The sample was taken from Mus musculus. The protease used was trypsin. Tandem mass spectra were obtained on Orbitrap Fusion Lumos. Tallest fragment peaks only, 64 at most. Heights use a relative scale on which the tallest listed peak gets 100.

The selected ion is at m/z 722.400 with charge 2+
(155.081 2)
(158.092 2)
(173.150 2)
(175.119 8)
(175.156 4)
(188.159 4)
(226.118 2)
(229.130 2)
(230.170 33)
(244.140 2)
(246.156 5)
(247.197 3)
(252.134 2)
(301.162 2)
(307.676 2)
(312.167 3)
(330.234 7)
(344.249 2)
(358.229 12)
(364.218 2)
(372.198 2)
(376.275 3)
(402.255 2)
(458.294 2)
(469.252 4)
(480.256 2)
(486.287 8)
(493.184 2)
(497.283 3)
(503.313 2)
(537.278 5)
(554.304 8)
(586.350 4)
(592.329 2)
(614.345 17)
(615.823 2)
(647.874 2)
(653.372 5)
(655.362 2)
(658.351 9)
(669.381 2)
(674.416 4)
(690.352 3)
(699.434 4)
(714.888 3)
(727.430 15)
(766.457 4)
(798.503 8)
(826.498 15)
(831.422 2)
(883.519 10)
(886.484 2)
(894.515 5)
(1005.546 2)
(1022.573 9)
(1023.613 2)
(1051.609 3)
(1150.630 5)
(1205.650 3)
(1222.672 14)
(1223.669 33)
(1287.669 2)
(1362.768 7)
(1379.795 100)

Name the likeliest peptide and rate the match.
- (tmt)-QQQLVGPAM(ox)AR	99%

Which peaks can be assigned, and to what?
158.092: y1-NH3
175.119: y1
226.118: GPA internal
229.130: y2-NH3
230.170: whole tag
246.156: y2
330.234: a1
358.229: b1
458.294: a2
486.287: b2
497.283: y5-CH4SO
554.304: y6-CH4SO
586.350: a3
614.345: b3
653.372: y7-CH4SO
699.434: a4
727.430: b4
766.457: y8-CH4SO
798.503: a5
826.498: b5
883.519: b6
894.515: y9-CH4SO
1022.573: y10-CH4SO
1023.613: a8
1051.609: b8

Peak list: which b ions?
b1, b2, b3, b4, b5, b6 and b8.